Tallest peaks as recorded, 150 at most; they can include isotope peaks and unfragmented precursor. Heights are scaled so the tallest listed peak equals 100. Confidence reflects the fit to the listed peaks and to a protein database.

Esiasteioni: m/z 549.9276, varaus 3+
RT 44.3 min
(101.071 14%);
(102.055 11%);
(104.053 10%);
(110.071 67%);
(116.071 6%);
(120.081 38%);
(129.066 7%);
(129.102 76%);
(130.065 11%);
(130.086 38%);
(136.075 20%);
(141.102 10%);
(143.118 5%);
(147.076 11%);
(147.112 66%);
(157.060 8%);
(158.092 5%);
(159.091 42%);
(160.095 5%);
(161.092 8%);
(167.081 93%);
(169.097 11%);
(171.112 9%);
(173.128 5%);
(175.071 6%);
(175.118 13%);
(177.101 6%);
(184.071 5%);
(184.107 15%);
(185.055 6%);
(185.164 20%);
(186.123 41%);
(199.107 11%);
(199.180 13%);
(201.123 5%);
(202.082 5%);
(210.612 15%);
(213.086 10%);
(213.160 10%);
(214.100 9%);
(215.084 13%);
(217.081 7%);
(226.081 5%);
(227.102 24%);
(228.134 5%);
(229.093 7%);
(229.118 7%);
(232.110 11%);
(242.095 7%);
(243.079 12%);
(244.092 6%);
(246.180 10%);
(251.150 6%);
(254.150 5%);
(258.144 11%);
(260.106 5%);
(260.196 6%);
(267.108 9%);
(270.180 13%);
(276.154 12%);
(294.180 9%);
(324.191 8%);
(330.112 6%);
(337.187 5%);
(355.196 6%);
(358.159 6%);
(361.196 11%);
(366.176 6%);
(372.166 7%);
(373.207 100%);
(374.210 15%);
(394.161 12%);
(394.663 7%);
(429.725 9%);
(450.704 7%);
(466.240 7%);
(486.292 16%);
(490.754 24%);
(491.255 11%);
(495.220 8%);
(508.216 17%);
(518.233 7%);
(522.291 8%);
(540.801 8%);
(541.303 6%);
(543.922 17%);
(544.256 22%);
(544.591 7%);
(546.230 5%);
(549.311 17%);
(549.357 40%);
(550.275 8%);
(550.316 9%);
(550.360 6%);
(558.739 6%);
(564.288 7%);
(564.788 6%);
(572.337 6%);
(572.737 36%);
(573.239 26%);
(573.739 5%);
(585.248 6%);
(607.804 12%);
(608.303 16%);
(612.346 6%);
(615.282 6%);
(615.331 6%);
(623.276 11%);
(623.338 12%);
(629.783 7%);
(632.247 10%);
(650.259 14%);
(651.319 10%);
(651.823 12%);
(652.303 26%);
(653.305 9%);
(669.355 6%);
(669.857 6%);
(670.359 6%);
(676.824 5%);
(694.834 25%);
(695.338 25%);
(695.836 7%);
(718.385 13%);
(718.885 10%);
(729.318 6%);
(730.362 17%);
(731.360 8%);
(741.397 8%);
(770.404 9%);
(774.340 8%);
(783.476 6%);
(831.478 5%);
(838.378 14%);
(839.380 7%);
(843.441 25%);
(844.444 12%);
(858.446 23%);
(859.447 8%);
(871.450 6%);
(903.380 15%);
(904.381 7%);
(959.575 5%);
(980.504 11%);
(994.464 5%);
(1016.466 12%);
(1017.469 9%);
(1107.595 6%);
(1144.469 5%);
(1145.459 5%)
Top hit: QMSSSFHLDEIPEK (confident)
Formula: C71H110N18O25S
Monoisotopic mass: 1646.7610 Da
Error: -0.0 ppm
Explained intensity: 52%
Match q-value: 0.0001
Ions assigned: 147.112 (y1+) | 276.154 (y2+) | 373.207 (y3+) | 486.292 (y4+) | 615.331 (y5+) | 730.362 (y6+) | 843.441 (y7+) | 980.504 (y8+) | 490.754 (y8++) | 564.288 (y9++) | 607.804 (y10++) | 651.319 (y11++) | 694.834 (y12++) | 260.106 (b2+) | 129.102 (y1-H2O+) | 130.086 (y1-NH3+) | 258.144 (y2-H2O+) | 355.196 (y3-H2O+) | 242.095 (b2-H2O+) | 243.079 (b2-NH3+) | 330.112 (b3-NH3+) | 650.259 (b6-H2O+) | 394.161 (b7-H2O++) | 450.704 (b8-H2O++) | 508.216 (b9-H2O++) | 1144.469 (b10-H2O+) | 1145.459 (b10-NH3+) | 572.737 (b10-H2O++) | 101.071 (a1+) | 232.110 (a2+) | 543.922 (parent-H2O+++) | 544.256 (parent-NH3+++) | 147.076 (SS-CO internal) | 157.060 (SS-H2O internal) | 175.071 (SS internal) | 199.107 (PE-CO internal) | 201.123 (LD-CO internal) | 227.102 (PE internal) | 229.118 (LD internal) | 251.150 (HL internal) | 358.159 (LDE internal) | 366.176 (HLD internal) | 372.166 (SFH internal) | 495.220 (HLDE internal) | 102.055 (Imm-E) | 104.053 (Imm-M) | 110.071 (Imm-H) | 120.081 (Imm-F) | 374.210 (y3+ iso1) | 394.663 (b7-H2O++ iso1) | 491.255 (y8++ iso1) | 544.591 (parent-NH3+++ iso1) | 564.788 (y9++ iso1) | 573.239 (b10-H2O++ iso1) | 573.739 (b10-H2O++ iso2) | 608.303 (y10++ iso1) | 651.823 (y11++ iso1) | 695.338 (y12++ iso1) | 695.836 (y12++ iso2) | 731.360 (y6+ iso1) | 844.444 (y7+ iso1)

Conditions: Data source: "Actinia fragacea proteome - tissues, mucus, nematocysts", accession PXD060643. Biological source: Actinia fragacea. Experimental condition: material: nematocysts; extract: SDT buffer protein extract, trypsin digest. The proteins had been digested by trypsin. Tandem mass spectra were obtained on Q Exactive HF.